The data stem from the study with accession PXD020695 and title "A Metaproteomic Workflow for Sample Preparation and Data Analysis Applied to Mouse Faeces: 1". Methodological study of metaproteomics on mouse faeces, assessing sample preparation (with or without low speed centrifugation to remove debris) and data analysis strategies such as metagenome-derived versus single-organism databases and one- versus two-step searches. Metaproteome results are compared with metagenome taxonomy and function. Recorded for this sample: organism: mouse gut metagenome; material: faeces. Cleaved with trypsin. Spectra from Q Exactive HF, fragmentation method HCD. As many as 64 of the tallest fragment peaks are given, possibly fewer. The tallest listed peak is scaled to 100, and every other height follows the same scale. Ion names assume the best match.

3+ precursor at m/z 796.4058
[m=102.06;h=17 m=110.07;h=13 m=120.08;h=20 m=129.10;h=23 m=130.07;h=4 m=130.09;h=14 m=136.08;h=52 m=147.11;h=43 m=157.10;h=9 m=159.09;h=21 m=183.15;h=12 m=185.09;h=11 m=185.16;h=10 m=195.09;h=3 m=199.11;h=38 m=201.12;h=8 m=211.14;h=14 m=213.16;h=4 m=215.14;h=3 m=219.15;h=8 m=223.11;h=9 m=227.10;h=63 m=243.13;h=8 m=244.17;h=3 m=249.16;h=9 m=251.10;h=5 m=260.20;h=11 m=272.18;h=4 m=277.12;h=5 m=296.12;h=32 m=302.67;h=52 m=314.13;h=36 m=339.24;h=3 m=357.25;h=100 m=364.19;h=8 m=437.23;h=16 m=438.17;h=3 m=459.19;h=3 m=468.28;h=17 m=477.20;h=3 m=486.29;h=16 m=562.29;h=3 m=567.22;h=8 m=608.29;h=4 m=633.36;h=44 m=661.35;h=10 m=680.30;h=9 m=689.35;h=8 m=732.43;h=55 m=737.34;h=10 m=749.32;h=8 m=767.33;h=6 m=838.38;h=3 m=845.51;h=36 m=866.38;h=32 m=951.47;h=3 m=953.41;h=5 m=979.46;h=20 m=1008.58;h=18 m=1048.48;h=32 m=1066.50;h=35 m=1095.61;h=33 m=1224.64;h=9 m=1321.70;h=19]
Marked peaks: y1 (147.11), y2 (260.20), y3 (357.25), y4 (486.29), y5 (633.36), y6 (732.43), y7 (845.51), y8 (1008.58), y9 (1095.61), y10 (1224.64), y11 (1321.70), y11^2+ (661.35), b3 (437.23), b5 (608.29), b6 (737.34), b7 (866.38), b8 (979.46), b9 (1066.50), y1-18 (129.10), y1-17 (130.09), y3-18 (339.24), y4-18 (468.28), b9-18 (1048.48), a2 (272.18), a7 (838.38), a8 (951.47), int SP-28 (157.10), int PL-28 (183.15), int SP (185.09), int LV-28 (185.16), int HG (195.09), int PE-28 (199.11), int LS (201.12), int PL (211.14), int LV (213.16), int EL-28 (215.14), int SY-28 (223.11), int PE (227.10), int EL (243.13), int SY (251.10), int FE (277.12), int SPE-18 (296.12), int SPE (314.13), int SYL (364.19), int HGNE (438.17), int PESY (477.20), int PESYLV (689.35), imm(E) (102.06), imm(H) (110.07), imm(F) (120.08), imm(Y) (136.08), imm(W) (159.09)
Best candidate: WLHGNEELSPESYLVFEPLK - 99%
Mods: none
Molecular formula: C112H163N25O33
Monoisotopic mass: 2386.1845 Da
Matched intensity: 90%
Bonds covered: 16 of 19
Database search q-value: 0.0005
Precursor neutral mass: 2386.196 Da